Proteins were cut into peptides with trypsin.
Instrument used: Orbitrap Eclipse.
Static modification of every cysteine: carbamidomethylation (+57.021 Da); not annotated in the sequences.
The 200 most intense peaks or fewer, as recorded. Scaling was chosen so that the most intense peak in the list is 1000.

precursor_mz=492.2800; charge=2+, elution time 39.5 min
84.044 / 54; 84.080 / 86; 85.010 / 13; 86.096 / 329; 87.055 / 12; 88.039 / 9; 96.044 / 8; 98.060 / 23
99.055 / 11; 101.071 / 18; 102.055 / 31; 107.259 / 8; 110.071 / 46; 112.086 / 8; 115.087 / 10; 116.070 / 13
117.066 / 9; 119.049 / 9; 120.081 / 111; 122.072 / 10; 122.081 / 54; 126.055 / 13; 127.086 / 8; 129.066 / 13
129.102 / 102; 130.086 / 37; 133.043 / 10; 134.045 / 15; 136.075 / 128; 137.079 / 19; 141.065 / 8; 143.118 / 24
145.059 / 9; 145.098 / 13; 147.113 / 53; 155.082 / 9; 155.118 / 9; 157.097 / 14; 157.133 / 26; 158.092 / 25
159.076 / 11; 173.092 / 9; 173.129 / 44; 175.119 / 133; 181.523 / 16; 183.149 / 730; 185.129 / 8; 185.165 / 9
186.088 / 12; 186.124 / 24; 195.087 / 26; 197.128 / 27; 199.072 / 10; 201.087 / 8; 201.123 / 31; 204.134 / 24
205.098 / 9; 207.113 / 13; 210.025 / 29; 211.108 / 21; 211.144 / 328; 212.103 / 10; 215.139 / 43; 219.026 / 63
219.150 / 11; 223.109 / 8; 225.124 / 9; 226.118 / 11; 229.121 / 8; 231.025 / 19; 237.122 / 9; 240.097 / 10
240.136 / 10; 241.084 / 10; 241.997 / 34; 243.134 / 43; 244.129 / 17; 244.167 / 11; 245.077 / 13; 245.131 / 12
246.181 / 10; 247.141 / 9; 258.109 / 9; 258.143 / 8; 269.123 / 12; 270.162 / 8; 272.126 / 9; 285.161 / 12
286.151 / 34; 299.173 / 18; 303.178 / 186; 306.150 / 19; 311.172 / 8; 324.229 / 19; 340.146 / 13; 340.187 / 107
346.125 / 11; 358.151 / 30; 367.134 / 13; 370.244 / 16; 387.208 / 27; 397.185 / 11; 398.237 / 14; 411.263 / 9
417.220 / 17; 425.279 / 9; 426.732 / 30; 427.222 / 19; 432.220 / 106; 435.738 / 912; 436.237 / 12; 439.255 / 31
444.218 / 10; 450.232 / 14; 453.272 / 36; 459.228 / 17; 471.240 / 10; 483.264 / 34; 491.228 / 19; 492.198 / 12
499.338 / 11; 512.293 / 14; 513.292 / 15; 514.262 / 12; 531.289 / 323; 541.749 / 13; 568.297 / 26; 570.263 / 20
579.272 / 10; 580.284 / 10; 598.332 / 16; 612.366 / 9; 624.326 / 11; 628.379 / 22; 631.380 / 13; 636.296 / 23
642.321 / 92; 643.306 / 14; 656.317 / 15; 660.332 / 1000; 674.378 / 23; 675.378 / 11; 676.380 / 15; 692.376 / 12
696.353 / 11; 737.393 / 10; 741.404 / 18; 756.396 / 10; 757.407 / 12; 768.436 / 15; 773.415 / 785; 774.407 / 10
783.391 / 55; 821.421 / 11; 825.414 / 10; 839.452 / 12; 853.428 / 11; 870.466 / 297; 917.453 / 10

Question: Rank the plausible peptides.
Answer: LPIEVEQR [almost certain, 99%]

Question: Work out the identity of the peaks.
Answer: immonium E-H2O = 84.044; immonium L/I = 86.096; immonium Q = 101.071; immonium E = 102.055; immonium R-NH3 = 112.086; y(1)-NH3 = 158.092; y(1) = 175.119; a(2) = 183.149; b(2) = 211.144; internal IE-CO = 215.139; internal IE-H2O = 225.124; internal EQ-H2O = 240.097; internal IE = 243.134; internal EQ = 258.109; y(2)-NH3 = 286.151; y(2) = 303.178; b(3) = 324.229; internal PIE = 340.187; y(6)++ = 387.208; a(4) = 425.279; y(7)-H2O++ = 426.732; y(7)-NH3++ = 427.222; y(3) = 432.220; y(7)++ = 435.738; y(7)++ M+1 = 436.237; internal PIEV = 439.255; b(4) = 453.272; y(4)-NH3 = 514.262; y(4) = 531.289; internal PIEVE = 568.297; y(5)-H2O = 642.321; y(5)-NH3 = 643.306; y(5) = 660.332; internal PIEVEQ = 696.353; y(6)-NH3 = 756.396; y(6) = 773.415; y(7) = 870.466

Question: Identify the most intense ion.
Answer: The ion observed at m/z 660.332 is y(5). It represents the last 5 residues (EVEQR), charge 1+.

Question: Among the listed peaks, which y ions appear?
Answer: y1, y2, y3, y4, y5, y6 and y7.

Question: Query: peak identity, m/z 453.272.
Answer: That peak, m/z 453.272, is b(4): the first 4 residues (LPIE), charge 1+.